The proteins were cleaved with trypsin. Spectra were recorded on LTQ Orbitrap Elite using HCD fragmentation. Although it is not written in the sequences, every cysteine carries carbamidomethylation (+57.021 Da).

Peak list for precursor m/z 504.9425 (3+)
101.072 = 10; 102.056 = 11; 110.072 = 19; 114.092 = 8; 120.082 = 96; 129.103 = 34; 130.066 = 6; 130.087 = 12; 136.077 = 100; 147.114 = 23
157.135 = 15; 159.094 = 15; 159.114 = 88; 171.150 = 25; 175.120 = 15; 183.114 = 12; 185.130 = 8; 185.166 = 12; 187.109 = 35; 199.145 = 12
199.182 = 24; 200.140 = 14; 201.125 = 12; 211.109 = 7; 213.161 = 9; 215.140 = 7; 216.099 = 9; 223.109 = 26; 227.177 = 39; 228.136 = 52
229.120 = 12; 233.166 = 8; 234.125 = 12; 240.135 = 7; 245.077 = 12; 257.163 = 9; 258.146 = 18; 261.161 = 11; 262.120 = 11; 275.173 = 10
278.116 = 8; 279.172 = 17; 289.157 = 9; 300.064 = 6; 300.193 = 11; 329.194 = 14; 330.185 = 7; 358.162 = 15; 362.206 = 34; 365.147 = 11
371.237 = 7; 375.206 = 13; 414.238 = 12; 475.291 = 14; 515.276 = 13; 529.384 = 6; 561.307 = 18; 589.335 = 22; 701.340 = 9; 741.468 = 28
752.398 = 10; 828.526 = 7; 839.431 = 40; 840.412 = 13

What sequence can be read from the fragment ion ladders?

Converting the precursor at m/z 504.9425 (3+) to neutral mass gives 1511.806 Da.

Series: y; read from: C-terminus; start: water plus a proton (19.018):
y1 147.114: +128.096 = K
y2 275.173: +128.059 = Q
y3 362.206: +87.033 = S
y4 475.291: +113.085 = L/I
y5 589.335: +114.044 = N
y6 752.398: +163.063 = Y
y7 839.431: +87.033 = S
From the final y ion to the whole peptide (MH+): 673.38 = a gap, left open

The b series is read from the N-terminus and starts from a proton (1.007):
b2 187.109: +186.102 = a gap consistent with S + V
b3 300.193: +113.084 = L/I
b4 414.238: +114.045 = N
b5 561.307: +147.069 = F

Given the precursor mass, the b ion at 561.307 and the y ion at 839.431 break bonds that are 113.08 apart: L/I

From these steps alone: [gap 186.102]LNFLSYNLSQK. Each L may be isoleucine.

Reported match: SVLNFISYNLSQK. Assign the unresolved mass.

- SV: calculated 186.100, observed 186.102
Total: 1511.798 Da calculated, 1511.806 Da from the precursor.

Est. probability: 0.99
Identified fragments:
101.07 imm. Q
120.08 imm. F
129.10 y1-H2O+
130.09 y1-NH3+
136.08 imm. Y
147.11 y1+
159.11 a2+
183.11 internal IS-H2O
185.17 internal VL-CO
187.11 b2+
200.14 internal LN-CO
201.13 internal IS
213.16 internal VL
216.10 internal SQ
228.14 internal LN
233.17 internal FI-CO
234.13 internal NF-CO
257.16 y2-H2O+
258.15 y2-NH3+
261.16 internal FI
262.12 internal NF
275.17 y2+
278.12 internal YN
300.19 b3+
362.21 y3+
365.15 internal SYN
375.21 internal LNF
414.24 b4+
475.29 y4+
561.31 b5+
589.34 y5+
752.40 y6+
839.43 y7+